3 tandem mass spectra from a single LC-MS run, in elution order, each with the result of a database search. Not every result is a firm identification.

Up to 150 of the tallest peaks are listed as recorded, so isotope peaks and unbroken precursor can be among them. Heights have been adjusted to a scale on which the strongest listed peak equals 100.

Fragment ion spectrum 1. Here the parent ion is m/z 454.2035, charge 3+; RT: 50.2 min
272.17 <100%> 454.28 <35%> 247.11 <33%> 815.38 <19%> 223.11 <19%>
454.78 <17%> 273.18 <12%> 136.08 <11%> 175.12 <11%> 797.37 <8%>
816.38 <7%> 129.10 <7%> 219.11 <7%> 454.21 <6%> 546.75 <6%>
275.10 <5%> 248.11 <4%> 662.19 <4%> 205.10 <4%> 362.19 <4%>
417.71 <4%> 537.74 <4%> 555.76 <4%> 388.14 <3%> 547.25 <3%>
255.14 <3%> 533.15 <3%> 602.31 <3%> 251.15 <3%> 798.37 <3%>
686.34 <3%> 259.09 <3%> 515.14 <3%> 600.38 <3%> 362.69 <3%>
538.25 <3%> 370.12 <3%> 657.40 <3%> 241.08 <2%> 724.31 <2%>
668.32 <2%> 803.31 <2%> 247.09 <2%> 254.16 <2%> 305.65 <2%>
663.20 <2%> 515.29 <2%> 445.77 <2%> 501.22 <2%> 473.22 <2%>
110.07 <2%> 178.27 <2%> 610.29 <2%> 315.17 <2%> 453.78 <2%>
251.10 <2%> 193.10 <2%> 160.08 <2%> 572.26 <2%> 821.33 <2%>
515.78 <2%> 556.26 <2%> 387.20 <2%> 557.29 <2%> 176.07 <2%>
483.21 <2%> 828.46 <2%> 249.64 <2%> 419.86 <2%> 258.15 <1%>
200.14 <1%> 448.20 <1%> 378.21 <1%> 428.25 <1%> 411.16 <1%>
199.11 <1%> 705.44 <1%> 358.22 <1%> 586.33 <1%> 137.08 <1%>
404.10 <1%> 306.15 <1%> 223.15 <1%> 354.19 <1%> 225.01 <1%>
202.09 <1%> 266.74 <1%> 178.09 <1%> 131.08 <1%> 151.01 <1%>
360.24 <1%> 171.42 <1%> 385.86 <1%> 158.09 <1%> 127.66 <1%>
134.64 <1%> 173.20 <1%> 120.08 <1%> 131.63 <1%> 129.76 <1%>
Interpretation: SYEEELAKDPR, carrying an aluminium ion in place of three protons (+23.958 Da) at an undetermined site [strong, 90%]
Taxon: Escherichia coli; Neutral mass: 1359.589 Da
Fragment matches: 175.12 = y1 +R | 272.17 = y2 +P | 387.20 = y3 +D | 515.29 = y4 +K | 258.15 = y4^2 | 586.33 = y5 +A | 828.46 = y7 +EL | 555.76 = y9^2 +E[Cation:Al]E | 251.10 = b2 +SY | 404.10 = b3 +E[Cation:Al] | 533.15 = b4 +E | 662.19 = b5 +E | 158.09 = y1-NH3 | 254.16 = y2-H2O | 255.14 = y2-NH3 | 249.64 = y4-NH3^2 | 546.75 = y9-H2O^2 | 515.14 = b4-H2O | 223.11 = a2 | 448.20 = p-H2O^3 | 200.14 = internal-AK | 241.08 = internal-EE-H2O | 259.09 = internal-EE | 315.17 = internal-AKD | 428.25 = internal-LAKD | 136.08 = immonium Y | 137.08 = immonium Y iso1 | 273.18 = y2 iso1 | 547.25 = y9-H2O^2 iso1 | 556.26 = y9^2 iso1 | 663.20 = b5 iso1

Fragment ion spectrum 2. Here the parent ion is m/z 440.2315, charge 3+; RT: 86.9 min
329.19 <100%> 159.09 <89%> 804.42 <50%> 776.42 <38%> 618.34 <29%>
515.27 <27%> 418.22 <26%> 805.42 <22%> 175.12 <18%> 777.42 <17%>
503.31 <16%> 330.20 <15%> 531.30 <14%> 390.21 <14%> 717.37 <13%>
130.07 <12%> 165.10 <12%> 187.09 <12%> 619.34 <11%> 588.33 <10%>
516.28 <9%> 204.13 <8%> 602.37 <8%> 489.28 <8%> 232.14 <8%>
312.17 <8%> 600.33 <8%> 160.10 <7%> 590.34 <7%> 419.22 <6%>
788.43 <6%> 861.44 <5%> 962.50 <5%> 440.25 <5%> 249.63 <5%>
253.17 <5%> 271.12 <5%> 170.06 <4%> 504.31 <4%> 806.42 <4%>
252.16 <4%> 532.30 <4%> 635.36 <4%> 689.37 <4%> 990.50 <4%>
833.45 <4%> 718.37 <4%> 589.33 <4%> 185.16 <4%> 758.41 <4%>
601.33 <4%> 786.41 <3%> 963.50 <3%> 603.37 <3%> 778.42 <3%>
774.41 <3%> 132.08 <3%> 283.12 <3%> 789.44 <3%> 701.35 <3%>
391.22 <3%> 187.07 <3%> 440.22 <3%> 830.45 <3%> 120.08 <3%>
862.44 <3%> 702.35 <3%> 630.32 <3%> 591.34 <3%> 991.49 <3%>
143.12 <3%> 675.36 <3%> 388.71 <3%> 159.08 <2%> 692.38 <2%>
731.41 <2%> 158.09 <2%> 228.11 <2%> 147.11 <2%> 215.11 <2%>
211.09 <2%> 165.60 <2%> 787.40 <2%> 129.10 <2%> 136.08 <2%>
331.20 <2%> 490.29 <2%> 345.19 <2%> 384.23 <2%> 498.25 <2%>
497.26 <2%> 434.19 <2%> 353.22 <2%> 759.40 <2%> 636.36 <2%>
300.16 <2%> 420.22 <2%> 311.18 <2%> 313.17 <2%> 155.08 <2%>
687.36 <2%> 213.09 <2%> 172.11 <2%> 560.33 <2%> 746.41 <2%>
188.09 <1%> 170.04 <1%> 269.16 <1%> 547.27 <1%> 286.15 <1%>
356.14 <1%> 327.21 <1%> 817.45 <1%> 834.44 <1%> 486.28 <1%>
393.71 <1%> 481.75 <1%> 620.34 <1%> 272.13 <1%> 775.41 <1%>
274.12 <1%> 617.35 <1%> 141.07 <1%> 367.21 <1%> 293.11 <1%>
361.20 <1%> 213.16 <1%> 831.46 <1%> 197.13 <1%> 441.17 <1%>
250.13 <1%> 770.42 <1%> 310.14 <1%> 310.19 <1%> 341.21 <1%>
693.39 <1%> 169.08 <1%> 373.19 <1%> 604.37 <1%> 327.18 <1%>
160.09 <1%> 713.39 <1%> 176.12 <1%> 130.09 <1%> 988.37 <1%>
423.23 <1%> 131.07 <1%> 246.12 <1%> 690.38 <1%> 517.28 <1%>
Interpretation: [Carbamidomethyl]-LRGFSWWPGR [moderate, 70%]
Neutral mass: 1317.673 Da
Fragment matches: 175.12 = y1 +R | 232.14 = y2 +G | 329.19 = y3 +P | 165.10 = y3^2 | 515.27 = y4 +W | 701.35 = y5 +W | 327.21 = b2 +[Carbamidomethyl]-LR | 384.23 = b3 +G | 531.30 = b4 +F | 618.34 = b5 +S | 804.42 = b6 +W | 990.50 = b7 +W | 158.09 = y1-NH3 | 215.11 = y2-NH3 | 311.18 = y3-H2O | 312.17 = y3-NH3 | 497.26 = y4-H2O | 498.25 = y4-NH3 | 249.63 = y4-NH3^2 | 310.19 = b2-NH3 | 367.21 = b3-NH3 | 600.33 = b5-H2O | 786.41 = b6-H2O | 393.71 = b6-H2O^2 | 143.12 = a1 | 503.31 = a4 | 590.34 = a5 | 776.42 = a6 | 962.50 = a7 | 155.08 = internal-PG | 246.12 = internal-SW-CO | 274.12 = internal-SW | 361.20 = internal-RGF | 120.08 = immonium F | 159.09 = immonium W | 160.10 = immonium W iso1 | 165.60 = y3^2 iso1 | 176.12 = y1 iso1 | 250.13 = y4-NH3^2 iso1 | 313.17 = y3-NH3 iso1 | 330.20 = y3 iso1 | 331.20 = y3 iso2 | 504.31 = a4 iso1 | 516.28 = y4 iso1 | 517.28 = y4 iso2 | 532.30 = b4 iso1 | 591.34 = a5 iso1 | 601.33 = b5-H2O iso1 | 619.34 = b5 iso1 | 620.34 = b5 iso2 | 702.35 = y5 iso1 | 777.42 = a6 iso1 | 778.42 = a6 iso2 | 787.40 = b6-H2O iso1 | 805.42 = b6 iso1 | 806.42 = b6 iso2 | 963.50 = a7 iso1 | 991.49 = b7 iso1

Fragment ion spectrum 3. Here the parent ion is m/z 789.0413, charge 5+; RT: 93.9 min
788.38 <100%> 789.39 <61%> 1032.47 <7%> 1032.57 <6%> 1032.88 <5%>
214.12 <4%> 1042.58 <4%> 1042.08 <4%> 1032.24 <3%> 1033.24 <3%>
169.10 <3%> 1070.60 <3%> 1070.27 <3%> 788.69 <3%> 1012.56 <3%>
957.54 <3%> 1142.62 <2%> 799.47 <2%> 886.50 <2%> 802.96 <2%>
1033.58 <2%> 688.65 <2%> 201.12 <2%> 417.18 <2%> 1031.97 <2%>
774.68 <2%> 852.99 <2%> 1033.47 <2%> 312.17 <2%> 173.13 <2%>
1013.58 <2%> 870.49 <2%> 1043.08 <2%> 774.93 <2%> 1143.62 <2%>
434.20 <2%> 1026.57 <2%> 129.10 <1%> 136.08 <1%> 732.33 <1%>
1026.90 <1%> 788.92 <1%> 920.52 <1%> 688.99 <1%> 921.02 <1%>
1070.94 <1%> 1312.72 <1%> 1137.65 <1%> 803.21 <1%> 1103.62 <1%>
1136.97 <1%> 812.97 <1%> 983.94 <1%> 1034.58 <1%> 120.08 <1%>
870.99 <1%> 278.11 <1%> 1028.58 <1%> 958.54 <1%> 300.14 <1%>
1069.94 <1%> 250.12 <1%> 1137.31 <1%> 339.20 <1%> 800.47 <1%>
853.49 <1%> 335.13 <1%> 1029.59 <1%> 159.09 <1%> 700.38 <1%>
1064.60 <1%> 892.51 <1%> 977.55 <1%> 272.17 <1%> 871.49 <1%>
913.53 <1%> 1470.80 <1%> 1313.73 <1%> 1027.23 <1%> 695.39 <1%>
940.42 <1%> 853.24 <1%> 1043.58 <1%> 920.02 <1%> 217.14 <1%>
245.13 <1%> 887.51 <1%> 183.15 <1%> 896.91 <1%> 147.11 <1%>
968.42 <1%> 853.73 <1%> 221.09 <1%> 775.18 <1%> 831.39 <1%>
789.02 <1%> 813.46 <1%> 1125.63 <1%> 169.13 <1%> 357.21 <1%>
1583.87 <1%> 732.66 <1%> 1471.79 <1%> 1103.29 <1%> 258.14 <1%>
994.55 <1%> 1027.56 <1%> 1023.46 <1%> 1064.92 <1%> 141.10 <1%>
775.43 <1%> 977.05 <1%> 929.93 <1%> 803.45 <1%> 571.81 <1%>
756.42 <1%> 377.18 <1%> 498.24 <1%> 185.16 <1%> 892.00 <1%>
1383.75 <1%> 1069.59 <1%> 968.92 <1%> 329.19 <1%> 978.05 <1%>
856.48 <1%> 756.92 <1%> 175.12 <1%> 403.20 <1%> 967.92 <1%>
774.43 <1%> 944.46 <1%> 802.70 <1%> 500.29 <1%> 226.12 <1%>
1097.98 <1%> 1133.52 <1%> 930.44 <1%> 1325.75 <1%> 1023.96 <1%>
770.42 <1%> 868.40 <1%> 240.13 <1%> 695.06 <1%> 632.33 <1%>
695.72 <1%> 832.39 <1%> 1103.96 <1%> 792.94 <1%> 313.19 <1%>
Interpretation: VNYGVTVLPTFKGQPSK[Trimethyl]PFVGVLSAGINAASPNKELAK [weak, 40%]; or VNYGVTVLPTFK[Trimethyl]GQPSKPFVGVLSAGINAASPNKELAK [weak, 40%]
Positional isomers that this scan does not fully resolve.
Neutral mass: 3940.170 Da
Fragment matches, assuming the first: 147.11 = y1 +K | 799.47 = y7 | 886.50 = y8 +S | 957.54 = y9 +A | 1028.58 = y10 +A | 1142.62 = y11 +N | 571.81 = y11^2 | 1312.72 = y13 +GI | 1383.75 = y14 +A | 1470.80 = y15 +S | 1583.87 = y16 +L | 870.49 = y18^2 +GV | 920.02 = y19^2 +V | 1042.08 = y21^2 +PF | 695.06 = y21^3 | 1070.27 = y31^3 | 1103.29 = y32^3 +V | 1136.97 = y33^3 +T | 214.12 = b2 +VN | 377.18 = b3 +Y | 434.20 = b4 +G | 129.10 = y1-H2O | 201.12 = y2-NH3 | 417.18 = b4-NH3 | 1026.57 = b10-H2O | 240.13 = internal-GVT-H2O | 258.14 = internal-GVT | 335.13 = internal-NYG | 357.21 = internal-GVTV | 500.29 = internal-PFVGV | 120.08 = immonium F | 136.08 = immonium Y | 695.39 = y21^3 iso1 | 695.72 = y21^3 iso2 | 800.47 = y7 iso1 | 870.99 = y18^2 iso1 | 871.49 = y18^2 iso2 | 887.51 = y8 iso1 | 920.52 = y19^2 iso1 | 921.02 = y19^2 iso2 | 958.54 = y9 iso1 | 1027.56 = b10-H2O iso1 | 1029.59 = y10 iso1 | 1042.58 = y21^2 iso1 | 1043.08 = y21^2 iso2 | 1043.58 = y21^2 iso3 | 1070.60 = y31^3 iso1 | 1070.94 = y31^3 iso2 | 1103.62 = y32^3 iso1 | 1103.96 = y32^3 iso2 | 1137.31 = y33^3 iso1 | 1137.65 = y33^3 iso2 | 1143.62 = y11 iso1 | 1313.73 = y13 iso1 | 1471.79 = y15 iso1

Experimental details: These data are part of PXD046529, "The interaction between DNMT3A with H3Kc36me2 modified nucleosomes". The sample material stems from Homo sapiens. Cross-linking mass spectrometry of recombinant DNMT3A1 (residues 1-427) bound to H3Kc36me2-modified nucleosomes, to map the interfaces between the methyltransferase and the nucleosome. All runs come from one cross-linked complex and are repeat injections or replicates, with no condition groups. DNMT3A1(1-427):H3Kc36me2 nucleosome complex cross-linked with EDC/sulfo-NHS, high-MW SDS-PAGE bands excised, trypsin digested, StageTip desalted; EASY-Spray 50 cm C18 nanoLC, Orbitrap Fusion Lumos, DDA, HCD, high/high acquisition. Conditions of this sample: material: recombinant DNMT3A1 (1-427) in complex with H3Kc36me2 nucleosomes; treatment: EDC/sulfo-NHS cross-linking; extract: gel bands above DNMT3A1 1-427, tryptic digest. Proteins were cut into peptides with trypsin. The data come from Orbitrap Fusion Lumos.